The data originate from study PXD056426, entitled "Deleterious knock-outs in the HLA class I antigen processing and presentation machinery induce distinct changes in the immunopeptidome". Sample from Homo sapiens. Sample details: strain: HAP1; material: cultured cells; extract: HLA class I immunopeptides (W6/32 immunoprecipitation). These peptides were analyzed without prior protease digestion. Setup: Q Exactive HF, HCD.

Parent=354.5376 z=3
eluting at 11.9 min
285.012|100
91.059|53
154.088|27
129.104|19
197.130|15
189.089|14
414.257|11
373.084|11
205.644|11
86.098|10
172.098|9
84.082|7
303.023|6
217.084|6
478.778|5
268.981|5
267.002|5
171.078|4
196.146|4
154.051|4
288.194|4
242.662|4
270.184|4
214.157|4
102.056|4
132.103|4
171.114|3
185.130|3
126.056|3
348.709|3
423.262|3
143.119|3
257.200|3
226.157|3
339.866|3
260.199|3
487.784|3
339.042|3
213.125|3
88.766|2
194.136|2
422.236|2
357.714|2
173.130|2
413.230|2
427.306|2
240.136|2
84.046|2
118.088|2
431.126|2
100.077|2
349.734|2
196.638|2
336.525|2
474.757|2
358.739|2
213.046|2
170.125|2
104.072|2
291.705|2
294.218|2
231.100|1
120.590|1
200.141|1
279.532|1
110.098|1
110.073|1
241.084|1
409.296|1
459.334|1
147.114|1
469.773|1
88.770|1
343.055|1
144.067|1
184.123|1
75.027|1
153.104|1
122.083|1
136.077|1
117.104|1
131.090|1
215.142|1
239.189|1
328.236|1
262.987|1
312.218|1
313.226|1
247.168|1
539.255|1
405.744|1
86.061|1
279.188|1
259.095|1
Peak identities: 132.10 y1; 260.20 y2; 459.33 y4; 294.22 y5^2+; 358.74 y6^2+; 423.26 y7^2+; 487.78 y8^2+; 217.08 b2; 349.73 y6-18^2+; 414.26 y7-18^2+; 478.78 y8-18^2+; 189.09 a2; 84.05 Imm-E-18; 84.08 Imm-K-17; 86.10 Imm-L/I; 102.06 Imm-E
Possible identities:
#1 SEEEKAKKL	90%
#2 KAKVASLEES	5%
Modified residues: none
Elemental formula: C45H80N12O17
Calculated mass: 1060.5764 Da
Precursor mass error: +13.7 ppm
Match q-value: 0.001
Observed mass: 1060.591 Da